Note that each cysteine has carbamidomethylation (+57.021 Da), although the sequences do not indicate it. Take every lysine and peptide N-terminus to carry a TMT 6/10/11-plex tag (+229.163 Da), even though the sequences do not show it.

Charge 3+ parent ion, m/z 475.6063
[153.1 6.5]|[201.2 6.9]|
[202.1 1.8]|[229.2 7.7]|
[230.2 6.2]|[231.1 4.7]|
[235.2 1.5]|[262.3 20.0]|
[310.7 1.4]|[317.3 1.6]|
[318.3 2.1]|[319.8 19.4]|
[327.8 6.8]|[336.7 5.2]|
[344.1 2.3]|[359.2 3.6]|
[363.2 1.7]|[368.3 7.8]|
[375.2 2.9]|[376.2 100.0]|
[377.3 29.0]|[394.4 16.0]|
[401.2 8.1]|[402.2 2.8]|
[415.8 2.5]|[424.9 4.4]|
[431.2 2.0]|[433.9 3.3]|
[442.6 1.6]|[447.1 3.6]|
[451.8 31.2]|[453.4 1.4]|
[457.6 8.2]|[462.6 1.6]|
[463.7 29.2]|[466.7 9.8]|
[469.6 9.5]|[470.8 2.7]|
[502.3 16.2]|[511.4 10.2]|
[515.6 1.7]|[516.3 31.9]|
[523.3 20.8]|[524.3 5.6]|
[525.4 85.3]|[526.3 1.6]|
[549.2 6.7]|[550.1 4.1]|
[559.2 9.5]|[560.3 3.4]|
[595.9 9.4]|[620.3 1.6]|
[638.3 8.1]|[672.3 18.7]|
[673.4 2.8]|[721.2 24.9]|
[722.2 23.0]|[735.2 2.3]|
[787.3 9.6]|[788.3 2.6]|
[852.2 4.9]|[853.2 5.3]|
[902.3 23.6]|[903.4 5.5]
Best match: ELSLDDFK
How sure: medium
Not ruled out: -
Ion assignments: {"y2^2": 262.3, "y3^2": 319.8, "b4^2": 336.7, "y1": 376.2, "b5^2": 394.4, "y5^2": 433.9, "b6^2": 451.8, "precursor-H2O^3": 469.6, "b7-H2O^2": 516.3, "y2": 523.3, "y2 M+1": 524.3, "b7^2": 525.4, "b3": 559.2, "b3 M+1": 560.3, "y3": 638.3, "b4": 672.3, "b4 M+1": 673.4, "y4-H2O": 735.2, "b5": 787.3, "b5 M+1": 788.3, "b6": 902.3, "b6 M+1": 903.4}

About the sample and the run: The sample analysed here came from Mus musculus. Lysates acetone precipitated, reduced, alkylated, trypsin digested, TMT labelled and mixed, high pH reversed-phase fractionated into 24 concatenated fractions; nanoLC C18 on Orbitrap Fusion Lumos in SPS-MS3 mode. Digestion: trypsin. The fragments were produced by CID. Fragment m/z values are accurate only to about 0.5.